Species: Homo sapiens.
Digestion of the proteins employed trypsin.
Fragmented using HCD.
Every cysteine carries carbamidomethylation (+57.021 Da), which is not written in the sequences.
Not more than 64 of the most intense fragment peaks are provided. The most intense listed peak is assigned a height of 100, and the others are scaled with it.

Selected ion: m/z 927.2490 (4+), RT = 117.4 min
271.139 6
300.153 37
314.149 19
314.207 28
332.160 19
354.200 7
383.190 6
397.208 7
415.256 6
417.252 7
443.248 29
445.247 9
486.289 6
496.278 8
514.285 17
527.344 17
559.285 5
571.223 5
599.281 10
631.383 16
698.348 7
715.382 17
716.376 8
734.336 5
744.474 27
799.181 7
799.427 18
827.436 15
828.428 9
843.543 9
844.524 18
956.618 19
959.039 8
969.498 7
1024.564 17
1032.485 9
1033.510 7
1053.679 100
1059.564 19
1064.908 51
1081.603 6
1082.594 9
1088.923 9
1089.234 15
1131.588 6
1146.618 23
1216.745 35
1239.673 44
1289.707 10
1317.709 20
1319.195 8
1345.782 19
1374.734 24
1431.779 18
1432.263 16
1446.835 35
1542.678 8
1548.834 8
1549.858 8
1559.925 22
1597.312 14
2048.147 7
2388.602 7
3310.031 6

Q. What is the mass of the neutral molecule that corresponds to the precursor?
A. From (m/z − 1.00728) × 4 we get 3704.967 Da.

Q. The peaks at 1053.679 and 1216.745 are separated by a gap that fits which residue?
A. The peaks are 163.066 apart, matching tyrosine (Y) with residue mass 163.063.

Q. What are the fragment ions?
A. 631.383 = y5, 744.474 = y6 +I, 843.543 = y7 +V, 956.618 = y8 +L, 1053.679 = y9 +P, 527.344 = y9^2+, 1216.745 = y10 +Y, 1345.782 = y11 +E, 1446.835 = y12 +T, 1559.925 = y13 +L, 844.524 = y14^2+ +K, 959.039 = y16^2+ +ND, 2048.147 = y17 +M, 1024.564 = y17^2+, 1146.618 = y19^2+ +MI, 1239.673 = y20^2+ +W, 1317.709 = y22^2+ +GV, 1374.734 = y23^2+ +N, 1064.908 = y27^3+, 1131.588 = y29^3+ +EA, 314.207 = b3 +TIV, 443.248 = b4 +E, 514.285 = b5 +A, 496.278 = b5-18, 827.436 = b8-18, 415.256 = a4, 486.289 = a5, 271.139 = internal NGV, 300.153 = internal VEA, 314.149 = internal PSF-18, 332.160 = internal PSF, 397.208 = internal VEAP, 445.247 = internal PSFL, 559.285 = internal PSFLN

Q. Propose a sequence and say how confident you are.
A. TIVEAPSFLNGVWMIMNDKLTEYPLVINTLKR 99%